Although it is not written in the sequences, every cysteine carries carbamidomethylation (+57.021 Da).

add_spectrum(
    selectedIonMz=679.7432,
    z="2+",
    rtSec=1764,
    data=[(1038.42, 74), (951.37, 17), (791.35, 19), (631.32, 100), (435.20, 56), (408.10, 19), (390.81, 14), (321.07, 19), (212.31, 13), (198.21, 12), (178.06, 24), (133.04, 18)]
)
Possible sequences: {"CCSCCPVGCAK": "99%"}
Modifications: only the fixed ones; Calculated monoisotopic mass: 1357.4706 Da; Precursor error: +1.0 ppm; Share of listed intensity explained: 84%; Cleavages seen: 5 of 10; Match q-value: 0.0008; Precursor neutral mass: 1357.472 Da; Peptide ends: one end was not made by the enzyme
Peak assignments:
133.04,a(1)
321.07,b(2)
408.10,b(3)
435.20,y(4)
631.32,y(6)
791.35,y(7)
951.37,y(8)
1038.42,y(9)

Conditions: The sample analysed here came from Homo sapiens. The peptides come from proteins digested with trypsin. Instrument: Orbitrap Fusion, HCD.